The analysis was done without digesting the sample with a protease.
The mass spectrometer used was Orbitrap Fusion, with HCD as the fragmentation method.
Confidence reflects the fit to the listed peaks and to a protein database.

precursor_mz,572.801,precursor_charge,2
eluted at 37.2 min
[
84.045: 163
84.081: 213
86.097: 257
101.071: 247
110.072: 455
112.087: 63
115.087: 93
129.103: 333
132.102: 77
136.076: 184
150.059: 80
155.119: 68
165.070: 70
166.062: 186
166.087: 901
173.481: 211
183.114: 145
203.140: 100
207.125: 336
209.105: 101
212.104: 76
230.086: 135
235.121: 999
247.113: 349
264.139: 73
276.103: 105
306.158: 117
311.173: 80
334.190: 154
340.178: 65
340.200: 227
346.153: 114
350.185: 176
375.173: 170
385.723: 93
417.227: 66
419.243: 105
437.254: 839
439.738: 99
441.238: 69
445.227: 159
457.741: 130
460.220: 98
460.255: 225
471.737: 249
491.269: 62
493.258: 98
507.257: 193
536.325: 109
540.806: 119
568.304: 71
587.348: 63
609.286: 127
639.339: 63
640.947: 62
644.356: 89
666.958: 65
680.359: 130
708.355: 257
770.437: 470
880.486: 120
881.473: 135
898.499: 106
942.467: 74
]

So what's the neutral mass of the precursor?
Result 1143.587 Da; calc: (m/z − 1.00728) × 2.

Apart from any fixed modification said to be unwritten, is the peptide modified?
Yes, this peptide has oxidation on M2.

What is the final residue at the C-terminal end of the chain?
L/I (leucine or isoleucine).

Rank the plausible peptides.
1) VM(+15.99)QPHVPHAI 0.99

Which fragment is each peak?
132.102 -> y1; 203.140 -> y2; 340.200 -> y3; 437.254 -> y4; 536.325 -> y5; 770.437 -> y7; 385.723 -> y7 2+; 898.499 -> y8; 247.113 -> b2; 375.173 -> b3; 609.286 -> b5; 708.355 -> b6; 942.467 -> b8; 471.737 -> b8 2+; 507.257 -> b9 2+; 419.243 -> y4-H2O; 881.473 -> y8-NH3; 441.238 -> y8-NH3 2+; 183.114 -> b2-CH4SO; 311.173 -> b3-CH4SO; 644.356 -> b6-CH4SO; 680.359 -> a6; 540.806 -> precursor-CH4SO 2+; 306.158 -> internal-PHA; 334.190 -> internal-PHV; 568.304 -> internal-PHVPH; 639.339 -> internal-PHVPHA; 84.045 -> immonium Q-NH3; 86.097 -> immonium L/I; 101.071 -> immonium Q; 110.072 -> immonium H

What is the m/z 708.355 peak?
m/z 708.355, ion b6, the first 6 residues (VMQPHV), charge 1+.

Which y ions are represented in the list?
y1, y2, y3, y4, y5, y7 and y8.